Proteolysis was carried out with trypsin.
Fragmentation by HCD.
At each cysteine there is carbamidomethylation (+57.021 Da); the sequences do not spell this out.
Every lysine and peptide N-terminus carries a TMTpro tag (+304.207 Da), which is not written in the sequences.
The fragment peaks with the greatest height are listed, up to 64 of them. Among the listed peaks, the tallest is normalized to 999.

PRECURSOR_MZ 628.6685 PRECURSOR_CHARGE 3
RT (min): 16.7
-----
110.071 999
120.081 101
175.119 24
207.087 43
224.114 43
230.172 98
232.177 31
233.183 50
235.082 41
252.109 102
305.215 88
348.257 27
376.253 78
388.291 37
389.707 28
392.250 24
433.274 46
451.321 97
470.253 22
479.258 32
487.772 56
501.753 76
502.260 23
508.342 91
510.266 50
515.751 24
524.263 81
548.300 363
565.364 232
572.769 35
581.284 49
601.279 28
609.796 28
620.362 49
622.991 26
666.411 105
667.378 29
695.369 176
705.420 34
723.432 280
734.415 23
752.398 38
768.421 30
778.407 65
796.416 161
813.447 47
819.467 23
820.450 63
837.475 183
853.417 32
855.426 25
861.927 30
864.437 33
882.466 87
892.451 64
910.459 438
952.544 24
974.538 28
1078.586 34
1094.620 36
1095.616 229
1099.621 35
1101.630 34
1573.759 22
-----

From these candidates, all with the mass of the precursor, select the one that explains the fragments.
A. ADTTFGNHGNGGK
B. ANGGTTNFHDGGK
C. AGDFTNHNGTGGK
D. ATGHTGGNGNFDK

Option C. Count the b and y ions that match: 4 for A, 4 for B, 17 for C and 2 for D.

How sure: almost certain
Assigned peaks: 110.071 [Imm-H], 910.459 [b6], 548.300 [b3], 723.432 [y5], 565.364 [y3], 837.475 [y6], 695.369 [b4], 796.416 [b5], 666.411 [y4], 252.109 [int NH], 120.081 [Imm-F], 451.321 [y1], 508.342 [y2], 305.215 [cleaved tag], 882.466 [a6], 524.263 [b7^2], 376.253 [b1], 778.407 [b5-H2O], 892.451 [b6-H2O], 820.450 [y6-NH3], 487.772 [y7^2], 581.284 [b8^2], 433.274 [b2], 224.114 [int NH-CO], 572.769 [b8-NH3^2], 705.420 [y5-H2O], 479.258 [y7-NH3^2], 768.421 [a5], 667.378 [a4], 609.796 [b9^2], 601.279 [b9-NH3^2], 974.538 [y7], 348.257 [a1], 622.991 [parent-NH3^3], 515.751 [b7-NH3^2], 819.467 [y6-H2O]